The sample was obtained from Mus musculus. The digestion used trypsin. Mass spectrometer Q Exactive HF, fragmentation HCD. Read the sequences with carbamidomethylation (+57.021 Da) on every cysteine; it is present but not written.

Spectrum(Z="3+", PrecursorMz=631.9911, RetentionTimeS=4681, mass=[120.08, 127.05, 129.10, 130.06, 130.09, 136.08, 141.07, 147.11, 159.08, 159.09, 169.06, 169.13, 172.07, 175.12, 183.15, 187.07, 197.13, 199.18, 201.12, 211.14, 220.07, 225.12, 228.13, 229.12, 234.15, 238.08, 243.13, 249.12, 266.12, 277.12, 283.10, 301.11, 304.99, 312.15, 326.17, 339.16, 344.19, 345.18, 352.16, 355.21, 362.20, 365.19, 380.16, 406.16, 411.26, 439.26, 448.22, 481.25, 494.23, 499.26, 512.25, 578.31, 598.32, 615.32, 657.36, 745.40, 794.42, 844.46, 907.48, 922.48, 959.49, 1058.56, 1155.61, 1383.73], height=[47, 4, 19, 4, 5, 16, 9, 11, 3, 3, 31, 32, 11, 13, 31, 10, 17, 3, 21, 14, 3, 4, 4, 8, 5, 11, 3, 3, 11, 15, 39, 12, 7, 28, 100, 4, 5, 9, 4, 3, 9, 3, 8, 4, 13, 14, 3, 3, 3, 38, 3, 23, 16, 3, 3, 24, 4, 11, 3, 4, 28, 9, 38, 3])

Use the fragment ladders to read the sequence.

The 3+ precursor ion, m/z 631.9911, has neutral mass 1892.951 Da.

y series, read from the C-terminus, starting from water plus a proton (19.018):
y1 147.11: +128.09 = K
y2 234.15: +87.04 = S
y3 362.20: +128.05 = Q
y4 499.26: +137.06 = H
y5 598.32: +99.06 = V
y6 745.40: +147.08 = F
y7 844.46: +99.06 = V
y8 959.49: +115.03 = D
y9 1058.56: +99.07 = V
y10 1155.61: +97.05 = P
y12 1383.73: +228.12 = possibly D + L/I, or E + V
Remainder from the last y ion to MH+: 510.23 = residues not identified by this step

b series read N-terminus first; origin at a proton (1.007):
b ion 187.07: +186.06 = possibly W, or A + D, or E + G
b ion 301.11: +114.04 = N

The complement of y 1383.73 lies 210.13 from b 301.11: possibly L/I + P

Together the steps give <gap 186.06>N<gap 210.13><gap 228.12>PVDVFVHQSK, with each open stretch written as its mass.

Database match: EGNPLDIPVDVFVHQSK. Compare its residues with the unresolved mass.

186.06 Da is EG, whose residues add up to 186.064.
210.13 Da is PL, whose residues add up to 210.137.
228.12 Da is DI, whose residues add up to 228.111.
Whole peptide: calculated 1892.963 Da, measured 1892.951.

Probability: 99%
Explained peaks: imm. F = 120.08; y1-H2O+ = 129.10; y1-NH3+ = 130.09; y1+ = 147.11; a2+ = 159.08; b2-H2O+ = 169.06; int. PV-CO = 169.13; int. GN = 172.07; int. PL-CO = 183.15; b2+ = 187.07; int. PV = 197.13; int. LD-CO = 201.12; int. PL = 211.14; int. LD = 229.12; y2+ = 234.15; int. HQ = 266.12; b3-H2O+ = 283.10; b3+ = 301.11; int. PVD = 312.15; int. PLD = 326.17; y3-H2O+ = 344.19; y3-NH3+ = 345.18; y3+ = 362.20; int. VHQ = 365.19; b4-H2O+ = 380.16; y4-H2O+ = 481.25; b5-NH3+ = 494.23; y4+ = 499.26; y10++ = 578.31; y5+ = 598.32; int. PVDVFV = 657.36; y6+ = 745.40; y7+ = 844.46; y8+ = 959.49; y9+ = 1058.56; y10+ = 1155.61; y12+ = 1383.73